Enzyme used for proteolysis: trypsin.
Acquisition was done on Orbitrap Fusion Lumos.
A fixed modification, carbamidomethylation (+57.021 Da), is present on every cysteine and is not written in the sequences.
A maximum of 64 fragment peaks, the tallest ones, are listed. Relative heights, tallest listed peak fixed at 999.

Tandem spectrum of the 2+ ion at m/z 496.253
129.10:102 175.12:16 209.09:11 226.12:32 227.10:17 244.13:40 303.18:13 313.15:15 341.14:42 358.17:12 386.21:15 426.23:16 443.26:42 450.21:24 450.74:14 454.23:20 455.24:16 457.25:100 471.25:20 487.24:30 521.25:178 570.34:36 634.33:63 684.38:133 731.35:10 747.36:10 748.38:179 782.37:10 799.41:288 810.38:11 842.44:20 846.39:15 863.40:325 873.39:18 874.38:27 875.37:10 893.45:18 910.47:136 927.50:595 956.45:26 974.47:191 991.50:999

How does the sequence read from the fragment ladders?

The neutral mass calculated from the precursor m/z 496.253 and charge 2+ is 990.491 Da.

The y series goes from the C-terminus, and its starting value is water plus a proton (19.018):
y1 175.12: +156.10 = R
y2 303.18: +128.06 = Q
y3 450.21: +147.03 = M(+15.99)
y4 521.25: +71.04 = A
y5 634.33: +113.08 = L/I
y6 748.38: +114.05 = N
y7 863.40: +115.02 = D
Gap from the last y ion to MH+: 128.10 = K

b ladder as read from the N-terminus, with a proton (1.007) as the base:
b2 244.13: +243.12 = perhaps D + K, or R + S (order unknown)
b3 358.17: +114.04 = N
b4 471.25: +113.08 = L/I

Record: peptide KDNIAM[+15.9949]QR, matched; mass 990.492 Da, calculated. The steps do not tell L from I, so the letters chosen there are not shown by the ladders.

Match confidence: 99%
Peak annotations:
y1	175.12
y2	303.18
y3	450.21
y4	521.25
y5	634.33
y6	748.38
y7	863.40
b2	244.13
b3	358.17
b4	471.25
y3-CH4SO	386.21
y4-CH4SO	457.25
y5-CH4SO	570.34
y6-CH4SO	684.38
y6-NH3	731.35
y7-CH4SO	799.41
y7-NH3	846.39
b2-H2O	226.12
b2-NH3	227.10
b3-NH3	341.14
b4-NH3	454.23
a4	443.26
precursor-H2O 2+	487.24
precursor	991.50